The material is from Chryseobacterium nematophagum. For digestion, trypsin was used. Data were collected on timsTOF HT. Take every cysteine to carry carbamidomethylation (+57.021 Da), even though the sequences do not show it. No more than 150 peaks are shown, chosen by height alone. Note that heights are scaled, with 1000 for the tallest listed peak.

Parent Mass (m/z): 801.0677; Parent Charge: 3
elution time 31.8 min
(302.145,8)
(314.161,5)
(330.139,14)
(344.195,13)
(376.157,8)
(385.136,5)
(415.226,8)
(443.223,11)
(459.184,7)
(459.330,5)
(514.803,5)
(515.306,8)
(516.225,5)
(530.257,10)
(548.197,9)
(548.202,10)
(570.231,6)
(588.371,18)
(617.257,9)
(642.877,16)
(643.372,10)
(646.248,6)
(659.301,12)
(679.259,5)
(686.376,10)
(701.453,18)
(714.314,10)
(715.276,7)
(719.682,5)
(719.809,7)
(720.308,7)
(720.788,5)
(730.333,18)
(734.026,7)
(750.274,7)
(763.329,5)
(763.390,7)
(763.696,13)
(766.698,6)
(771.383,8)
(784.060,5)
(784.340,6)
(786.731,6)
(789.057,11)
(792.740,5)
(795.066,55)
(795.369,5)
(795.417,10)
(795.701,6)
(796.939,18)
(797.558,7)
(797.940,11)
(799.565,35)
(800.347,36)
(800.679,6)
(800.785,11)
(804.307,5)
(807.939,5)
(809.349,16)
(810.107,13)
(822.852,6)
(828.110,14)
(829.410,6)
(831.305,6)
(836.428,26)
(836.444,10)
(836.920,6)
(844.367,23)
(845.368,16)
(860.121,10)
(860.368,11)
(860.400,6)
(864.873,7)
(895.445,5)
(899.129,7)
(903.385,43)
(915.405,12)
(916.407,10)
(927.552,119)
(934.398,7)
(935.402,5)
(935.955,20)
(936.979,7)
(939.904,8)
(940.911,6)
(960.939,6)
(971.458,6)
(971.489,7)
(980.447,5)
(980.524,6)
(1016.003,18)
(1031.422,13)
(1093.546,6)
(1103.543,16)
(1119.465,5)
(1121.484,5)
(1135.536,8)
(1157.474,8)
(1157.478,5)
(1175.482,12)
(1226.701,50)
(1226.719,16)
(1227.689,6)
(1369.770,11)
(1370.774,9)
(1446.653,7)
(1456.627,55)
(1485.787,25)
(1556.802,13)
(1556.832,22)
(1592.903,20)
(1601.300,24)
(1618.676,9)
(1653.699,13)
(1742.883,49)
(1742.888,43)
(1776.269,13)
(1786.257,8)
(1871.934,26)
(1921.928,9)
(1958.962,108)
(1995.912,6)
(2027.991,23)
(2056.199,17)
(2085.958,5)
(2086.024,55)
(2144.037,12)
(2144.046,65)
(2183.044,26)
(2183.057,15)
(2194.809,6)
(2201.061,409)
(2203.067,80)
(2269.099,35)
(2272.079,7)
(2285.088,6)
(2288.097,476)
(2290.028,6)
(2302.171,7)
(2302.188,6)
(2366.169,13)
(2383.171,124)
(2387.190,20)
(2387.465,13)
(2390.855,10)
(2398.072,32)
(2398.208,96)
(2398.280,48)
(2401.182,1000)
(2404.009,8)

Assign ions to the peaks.
459.330 is y4; 588.371 is y5 +E; 701.453 is y6 +I; 927.552 is y8 +PE; 514.803 is y9(2+) +T; 1226.701 is y11 +PT; 1485.787 is y14 +DSG; 1556.802 is y15 +A; 836.428 is y16(2+) +D; 1742.883 is y17 +A; 1871.934 is y18 +Q(deam); 1958.962 is y19 +S; 2144.037 is y22 +GGA; 2201.061 is y23 +G; 2288.097 is y24 +S; 443.223 is b6; 530.257 is b7 +S; 659.301 is b8 +Q(deam); 730.333 is b9 +A; 1031.422 is b12 +DAD; 1175.482 is b14 +SG; 971.458 is y19-NH3(2+); 2183.044 is y23-H2O; 1135.536 is y24-H2O(2+); 1157.474 is b14-H2O; 1456.627 is b17-H2O; 795.066 is parent-H2O(3+); 2401.182 is parent

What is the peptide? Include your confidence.
ISGGGASQ(deam)ADADSGPTTPEIEALKK (confidence 0.98)